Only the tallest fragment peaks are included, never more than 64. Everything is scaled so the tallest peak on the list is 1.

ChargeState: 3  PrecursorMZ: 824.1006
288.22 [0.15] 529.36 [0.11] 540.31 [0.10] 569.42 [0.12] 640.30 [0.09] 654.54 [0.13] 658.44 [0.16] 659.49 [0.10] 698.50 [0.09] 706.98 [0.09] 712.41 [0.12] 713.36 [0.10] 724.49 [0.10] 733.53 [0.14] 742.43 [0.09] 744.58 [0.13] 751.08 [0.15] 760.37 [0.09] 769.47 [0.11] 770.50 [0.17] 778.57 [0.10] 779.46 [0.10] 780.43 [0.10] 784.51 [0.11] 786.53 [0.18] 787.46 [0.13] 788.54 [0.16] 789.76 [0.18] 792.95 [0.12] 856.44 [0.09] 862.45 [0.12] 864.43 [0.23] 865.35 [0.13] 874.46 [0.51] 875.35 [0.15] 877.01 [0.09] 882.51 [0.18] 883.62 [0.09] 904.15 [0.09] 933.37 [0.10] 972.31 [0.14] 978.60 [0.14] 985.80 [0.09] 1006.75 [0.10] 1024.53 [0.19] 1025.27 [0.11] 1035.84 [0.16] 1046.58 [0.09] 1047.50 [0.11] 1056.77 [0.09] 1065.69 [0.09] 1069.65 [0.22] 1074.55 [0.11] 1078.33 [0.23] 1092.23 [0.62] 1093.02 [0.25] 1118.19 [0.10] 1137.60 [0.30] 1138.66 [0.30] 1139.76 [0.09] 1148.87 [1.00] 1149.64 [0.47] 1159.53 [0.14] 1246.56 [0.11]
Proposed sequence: LAMPQEVIAALSGDSLSEEQLIR (0.99)
Modified residues: none; Formula: C106H180N28O37S; Precursor mass error: +0.6 ppm; Backbone bonds with an ion: 13 of 22; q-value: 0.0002; Protein: AAA ATPase (TCDM_05753, V5BI42); Position in protein: 344-366; Measured neutral mass: 2469.280 Da
Fragment ions: {"288.22": "y2", "529.36": "y4", "569.42": "b11 2+", "658.44": "y5", "733.53": "b15-H2O 2+", "742.43": "b15 2+", "769.47": "b7 or y6-H2O", "787.46": "y6", "856.44": "y7-H2O", "864.43": "b8-H2O", "865.35": "b8-H2O M+1", "874.46": "y7", "875.35": "y7 M+1", "882.51": "b8", "883.62": "b8 M+1", "1024.53": "b10", "1074.55": "y9", "1078.33": "y20 2+", "1092.23": "b21 2+", "1137.60": "b11", "1148.87": "b22 2+", "1246.56": "y11"}

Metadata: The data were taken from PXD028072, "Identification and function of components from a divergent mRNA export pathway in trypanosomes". Sample organism: Trypanosoma cruzi Dm28c. The study looks for protein interactors of the mRNA export factors TcSub2 and TceIF4AIII in Trypanosoma cruzi, to find new parts of the trypanosome mRNA maturation and export machinery. Each bait purification is paired with a wild-type control purification. Sample details: strain: Dm28c; genotype: wild type. The proteins underwent trypsin digestion. The measurements were made on LTQ Orbitrap XL ETD. MS2 resolution: low (0.5 m/z tolerance).